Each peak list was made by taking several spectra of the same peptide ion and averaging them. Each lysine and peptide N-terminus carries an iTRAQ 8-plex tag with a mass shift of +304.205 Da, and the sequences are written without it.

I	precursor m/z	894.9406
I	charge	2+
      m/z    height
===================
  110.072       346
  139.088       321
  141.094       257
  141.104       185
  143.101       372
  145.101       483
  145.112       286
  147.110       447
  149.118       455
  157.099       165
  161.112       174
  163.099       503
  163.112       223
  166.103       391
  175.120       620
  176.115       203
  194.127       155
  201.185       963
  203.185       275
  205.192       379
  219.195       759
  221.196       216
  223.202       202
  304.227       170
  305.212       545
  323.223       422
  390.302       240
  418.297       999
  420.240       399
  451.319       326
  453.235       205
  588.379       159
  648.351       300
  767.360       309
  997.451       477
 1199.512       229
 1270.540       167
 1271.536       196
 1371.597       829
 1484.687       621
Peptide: ITASDTEGAGEMFR (0.99)
Chemical formula: C68[13C]7H121N20[15N]O27S; Theoretical neutral mass: 1787.8667 Da; Intensity explained: 32%; Order not fixed by the main ion series: S4-D5, T6-E7, G8-E11, M12-F13
Labelled peaks: {"175.120": "y_1", "305.212": "cleaved tag", "390.302": "a_1", "418.297": "b_1", "453.235": "y_3", "767.360": "y_7", "997.451": "y_9", "1199.512": "y_11", "1270.540": "y_12", "1271.536": "y_12 isotope", "1371.597": "y_13"}

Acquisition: The sample was taken from Escherichia coli. Fragmentation type: HCD.